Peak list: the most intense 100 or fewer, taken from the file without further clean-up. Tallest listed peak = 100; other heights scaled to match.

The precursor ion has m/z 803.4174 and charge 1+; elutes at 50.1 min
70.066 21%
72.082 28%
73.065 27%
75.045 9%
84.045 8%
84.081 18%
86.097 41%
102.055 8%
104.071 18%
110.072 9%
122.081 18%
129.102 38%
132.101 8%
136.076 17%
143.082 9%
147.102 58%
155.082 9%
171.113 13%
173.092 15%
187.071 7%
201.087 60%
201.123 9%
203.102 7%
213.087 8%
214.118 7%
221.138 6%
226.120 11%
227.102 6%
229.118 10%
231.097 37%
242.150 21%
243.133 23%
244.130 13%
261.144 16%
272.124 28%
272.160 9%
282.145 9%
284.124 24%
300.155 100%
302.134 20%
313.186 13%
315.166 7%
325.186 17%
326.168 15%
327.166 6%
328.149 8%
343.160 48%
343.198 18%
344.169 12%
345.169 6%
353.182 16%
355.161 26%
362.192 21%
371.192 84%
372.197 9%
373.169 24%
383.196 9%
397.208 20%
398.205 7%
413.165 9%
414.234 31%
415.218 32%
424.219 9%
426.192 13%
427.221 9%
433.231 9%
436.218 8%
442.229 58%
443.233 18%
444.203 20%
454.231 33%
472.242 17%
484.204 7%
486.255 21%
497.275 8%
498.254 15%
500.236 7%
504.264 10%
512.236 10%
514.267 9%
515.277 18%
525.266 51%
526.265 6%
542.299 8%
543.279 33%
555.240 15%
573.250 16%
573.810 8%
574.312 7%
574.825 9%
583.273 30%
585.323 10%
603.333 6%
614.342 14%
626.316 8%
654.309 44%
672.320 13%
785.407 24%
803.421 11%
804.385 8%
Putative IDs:
1. AEVAATEI (99%)
Molecular formula: C34H58N8O14
Backbone bonds with an ion: 6 of 7
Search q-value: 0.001
Organism: Homo sapiens
Observed mass: 802.410 Da
Order taken from the database: A1-E2
Interpreted peaks: 72.082 is V immonium; 84.045 is E-H2O immonium; 86.097 is L/I immonium; 102.055 is E immonium; 132.101 is y1; 173.092 is a2; 201.087 is b2; 226.120 is internal AAT-H2O; 242.150 is internal VAA; 243.133 is y2-H2O; 244.130 is internal AAT; 261.144 is y2; 272.160 is a3; 284.124 is internal ATE-H2O; 300.155 is b3; 302.134 is internal ATE; 343.198 is a4; 353.182 is b4-H2O; 362.192 is y3; 371.192 is b4; 372.197 is b4 iso1; 373.169 is internal AATE; 414.234 is a5; 415.218 is y4-H2O; 424.219 is b5-H2O; 433.231 is y4; 442.229 is b5; 443.233 is b5 iso1; 486.255 is y5-H2O; 504.264 is y5; 525.266 is b6-H2O; 526.265 is b6-H2O iso1; 543.279 is b6; 585.323 is y6-H2O; 603.333 is y6; 654.309 is b7-H2O; 672.320 is b7; 785.407 is p-H2O

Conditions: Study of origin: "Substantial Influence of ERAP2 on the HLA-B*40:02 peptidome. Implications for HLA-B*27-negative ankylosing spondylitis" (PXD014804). The sample under study is from Homo sapiens. Sample details: strain: HMy2.C1R transfected with HLA-B*40:02; material: B lymphoblastoid cells; extract: HLA class I-bound peptides (W6/32 immunoaffinity, acid elution). There was no protease digestion in this experiment. For these measurements the instrument was Q Exactive and fragmentation was done by HCD.